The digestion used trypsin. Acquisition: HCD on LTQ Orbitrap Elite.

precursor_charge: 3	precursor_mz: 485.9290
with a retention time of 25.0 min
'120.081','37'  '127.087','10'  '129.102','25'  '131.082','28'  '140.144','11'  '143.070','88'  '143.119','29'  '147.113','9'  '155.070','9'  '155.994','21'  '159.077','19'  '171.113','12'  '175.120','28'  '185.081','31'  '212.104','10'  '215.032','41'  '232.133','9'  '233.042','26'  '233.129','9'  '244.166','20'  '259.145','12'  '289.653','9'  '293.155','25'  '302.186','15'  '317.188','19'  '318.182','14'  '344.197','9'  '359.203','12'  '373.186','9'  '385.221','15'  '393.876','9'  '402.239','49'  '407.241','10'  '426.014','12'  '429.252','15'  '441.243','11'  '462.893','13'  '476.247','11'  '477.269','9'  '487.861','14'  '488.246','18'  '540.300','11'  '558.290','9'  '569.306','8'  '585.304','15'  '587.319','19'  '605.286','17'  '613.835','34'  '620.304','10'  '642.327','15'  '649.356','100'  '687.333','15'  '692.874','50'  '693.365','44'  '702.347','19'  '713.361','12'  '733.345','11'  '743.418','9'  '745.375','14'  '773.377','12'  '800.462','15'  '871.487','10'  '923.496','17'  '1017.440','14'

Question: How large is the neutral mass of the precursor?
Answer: Take the m/z, subtract 1.00728, multiply what remains by 3, and you get 1454.765 Da.

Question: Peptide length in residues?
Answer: 14 amino acid residues.

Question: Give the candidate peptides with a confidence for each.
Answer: ASAFRPLAGPESPR
Est. probability: 0.99

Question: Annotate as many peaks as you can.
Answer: y1 175.120; y3 359.203; y4 488.246; y5 585.304; y5++ 293.155; y6 642.327; y7 713.361; y9 923.496; y10++ 540.300; y11++ 613.835; y12++ 649.356; y13++ 692.874; b2 159.077; b7 743.418; b9 871.487; b3-H2O 212.104; b10-NH3++ 476.247; a2 131.082; imm. F 120.081

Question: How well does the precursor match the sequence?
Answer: Compared with the calculated m/z (485.9283), the error amounts to +1.5 ppm.